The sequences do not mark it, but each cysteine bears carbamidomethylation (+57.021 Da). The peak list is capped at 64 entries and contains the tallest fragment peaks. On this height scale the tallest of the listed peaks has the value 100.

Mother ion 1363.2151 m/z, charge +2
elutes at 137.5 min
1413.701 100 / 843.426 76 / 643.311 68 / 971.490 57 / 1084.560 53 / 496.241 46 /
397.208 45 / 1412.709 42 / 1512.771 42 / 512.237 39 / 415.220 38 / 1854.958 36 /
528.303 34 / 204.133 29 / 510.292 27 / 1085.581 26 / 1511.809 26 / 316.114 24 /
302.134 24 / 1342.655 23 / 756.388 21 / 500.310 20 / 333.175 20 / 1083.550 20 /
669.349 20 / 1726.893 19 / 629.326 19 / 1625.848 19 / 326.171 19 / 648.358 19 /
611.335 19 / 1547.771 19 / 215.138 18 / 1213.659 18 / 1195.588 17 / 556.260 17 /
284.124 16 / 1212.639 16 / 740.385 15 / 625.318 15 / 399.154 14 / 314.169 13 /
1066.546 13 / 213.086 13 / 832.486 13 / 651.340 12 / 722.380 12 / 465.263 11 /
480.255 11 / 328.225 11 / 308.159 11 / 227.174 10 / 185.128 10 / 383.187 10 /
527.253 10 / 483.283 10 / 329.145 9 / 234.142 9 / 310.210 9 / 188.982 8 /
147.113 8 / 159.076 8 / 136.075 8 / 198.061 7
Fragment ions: 136.075: Y immonium | 147.113: y1 | 185.128: b2 | 204.133: y2 | 215.138: internal TL | 227.174: internal LL | 284.124: internal AET-18 | 302.134: internal AET | 310.210: internal TLL-18 | 314.169: b3 | 328.225: internal TLL | 329.145: internal AEQ | 333.175: y3 | 397.208: b4-18 | 415.220: b4 | 496.241: y4 | 500.310: a5 | 510.292: b5-18 | 528.303: b5 | 643.311: y5 | 756.388: y6 | 843.426: y7 | 971.490: y8 | 1066.546: y9-18 | 1083.550: b10-18 | 1084.560: y9 | 1195.588: y10-17 | 1212.639: y10 | 1412.709: y12 | 1854.958: y16
What it could be:
* IAETLLTEETLVAEQIQSLFYEGK (confidence 99%)
Molecular formula: C123H197N27O42 | Explained intensity: 55% | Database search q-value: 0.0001

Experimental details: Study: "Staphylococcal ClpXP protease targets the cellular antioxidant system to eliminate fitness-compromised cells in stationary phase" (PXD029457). Source species: Staphylococcus aureus. The peptides result from digestion with trypsin. The measurements were made on Orbitrap Fusion Lumos.